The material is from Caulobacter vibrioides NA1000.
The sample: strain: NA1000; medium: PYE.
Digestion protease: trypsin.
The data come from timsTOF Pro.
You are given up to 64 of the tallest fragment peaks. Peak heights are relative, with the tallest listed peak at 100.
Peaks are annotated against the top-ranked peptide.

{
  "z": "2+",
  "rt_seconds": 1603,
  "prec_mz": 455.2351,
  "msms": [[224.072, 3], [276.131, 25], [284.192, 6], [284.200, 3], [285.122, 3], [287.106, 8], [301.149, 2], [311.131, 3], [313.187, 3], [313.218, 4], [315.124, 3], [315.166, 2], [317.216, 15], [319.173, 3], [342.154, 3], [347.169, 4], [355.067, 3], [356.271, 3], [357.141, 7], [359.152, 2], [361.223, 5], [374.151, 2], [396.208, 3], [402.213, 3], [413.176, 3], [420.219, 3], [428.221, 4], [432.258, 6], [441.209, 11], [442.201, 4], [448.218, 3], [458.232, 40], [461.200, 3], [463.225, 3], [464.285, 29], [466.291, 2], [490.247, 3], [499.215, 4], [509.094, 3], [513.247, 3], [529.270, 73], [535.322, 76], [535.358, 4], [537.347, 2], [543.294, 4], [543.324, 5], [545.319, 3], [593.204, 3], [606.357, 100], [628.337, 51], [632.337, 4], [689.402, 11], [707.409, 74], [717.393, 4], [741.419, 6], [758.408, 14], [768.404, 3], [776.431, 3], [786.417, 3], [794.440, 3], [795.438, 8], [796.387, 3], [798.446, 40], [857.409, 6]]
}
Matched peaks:
317.216	y3 +GLK
464.285	y4 +F
535.322	y5 +A
606.357	y6 +A
707.409	y7 +T
794.440	y8 +S
689.402	y7-H2O
776.431	y8-H2O
357.141	b4-H2O
276.131	internal-AFG
347.169	internal-AAFG
Candidate: DSTAAFGLK 0.99
Modifications: none
Chemical formula: C40H64N10O14
Peptide ends: one end was not made by the enzyme